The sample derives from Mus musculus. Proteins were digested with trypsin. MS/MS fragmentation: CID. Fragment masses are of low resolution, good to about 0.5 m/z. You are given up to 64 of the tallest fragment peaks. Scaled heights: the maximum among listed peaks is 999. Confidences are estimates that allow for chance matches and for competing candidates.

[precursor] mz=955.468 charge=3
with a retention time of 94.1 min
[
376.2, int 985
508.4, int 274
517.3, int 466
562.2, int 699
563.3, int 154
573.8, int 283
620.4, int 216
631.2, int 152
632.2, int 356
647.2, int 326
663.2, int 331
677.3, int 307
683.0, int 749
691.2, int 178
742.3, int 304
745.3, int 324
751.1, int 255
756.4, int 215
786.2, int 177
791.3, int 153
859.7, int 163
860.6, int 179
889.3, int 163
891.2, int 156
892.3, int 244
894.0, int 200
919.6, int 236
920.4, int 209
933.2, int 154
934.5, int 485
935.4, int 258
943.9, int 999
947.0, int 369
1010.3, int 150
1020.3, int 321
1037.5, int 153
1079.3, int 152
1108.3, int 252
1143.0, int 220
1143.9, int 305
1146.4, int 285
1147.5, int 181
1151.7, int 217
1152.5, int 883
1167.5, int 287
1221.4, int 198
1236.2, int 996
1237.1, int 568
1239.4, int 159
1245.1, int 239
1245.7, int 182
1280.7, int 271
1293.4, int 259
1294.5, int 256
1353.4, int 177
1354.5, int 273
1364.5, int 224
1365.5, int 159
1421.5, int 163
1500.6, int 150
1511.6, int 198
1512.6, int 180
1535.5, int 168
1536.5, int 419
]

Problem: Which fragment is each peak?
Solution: 376.2 = y1 | 517.3 = b3 | 562.2 = y2 | 563.3 = y2 M+1 | 620.4 = y7²⁺ | 647.2 = b10²⁺ | 663.2 = y3 | 677.3 = y8²⁺ | 683.0 = b11²⁺ | 742.3 = b5 | 756.4 = b12²⁺ | 786.2 = y10²⁺ | 791.3 = y4 | 859.7 = y11²⁺ | 889.3 = b6 | 1037.5 = b16²⁺ | 1079.3 = y6 | 1143.0 = b18-H2O²⁺ | 1146.4 = b9 | 1147.5 = b9 M+1 | 1152.5 = b18²⁺ | 1221.4 = y7-H2O | 1236.2 = b19-H2O²⁺ | 1239.4 = y7 or y18²⁺ | 1245.1 = b19²⁺ | 1364.5 = b11 | 1365.5 = b11 M+1 | 1500.6 = y9 | 1511.6 = b12 | 1512.6 = b12 M+1

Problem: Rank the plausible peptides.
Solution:
  [TMT6plex]-ASEPQFSGLFAFNC[Carbamidomethyl]QC[Carbamidomethyl]QTWK[TMT6plex] - 0.99

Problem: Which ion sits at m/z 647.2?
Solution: m/z 647.2, ion b10²⁺, the first 10 residues (ASEPQFSGLF), charge 2+.